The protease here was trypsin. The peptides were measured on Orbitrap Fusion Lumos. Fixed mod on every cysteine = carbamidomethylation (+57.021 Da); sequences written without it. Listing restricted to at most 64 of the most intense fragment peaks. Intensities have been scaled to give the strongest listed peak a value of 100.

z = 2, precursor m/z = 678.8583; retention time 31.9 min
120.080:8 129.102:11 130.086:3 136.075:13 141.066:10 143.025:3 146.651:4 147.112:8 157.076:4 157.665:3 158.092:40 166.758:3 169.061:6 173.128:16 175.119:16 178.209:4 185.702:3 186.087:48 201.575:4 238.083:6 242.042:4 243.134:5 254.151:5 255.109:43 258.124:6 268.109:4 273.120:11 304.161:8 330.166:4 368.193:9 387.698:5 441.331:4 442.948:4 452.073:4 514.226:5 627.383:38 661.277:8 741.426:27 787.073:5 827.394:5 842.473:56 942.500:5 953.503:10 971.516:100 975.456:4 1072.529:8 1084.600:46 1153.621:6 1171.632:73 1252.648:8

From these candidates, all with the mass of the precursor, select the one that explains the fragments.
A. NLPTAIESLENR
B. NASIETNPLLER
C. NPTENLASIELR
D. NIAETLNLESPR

Choice B (NASIETNPLLER). Matching the b and y ions to the spectrum gives 1 for A, 11 for B, 2 for C and 1 for D.

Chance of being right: 0.99
Ions assigned: a2 = 158.09; b2-NH3 = 169.06; y1 = 175.12; b2 = 186.09; int. IE = 243.13; b3-H2O = 255.11; b3 = 273.12; y2 = 304.16; int. SIE = 330.17; b4-H2O = 368.19; y5 = 627.38; y6 = 741.43; b8 = 827.39; y7 = 842.47; y8-H2O = 953.50; y8 = 971.52; y9 = 1084.60; y10-H2O = 1153.62; y10 = 1171.63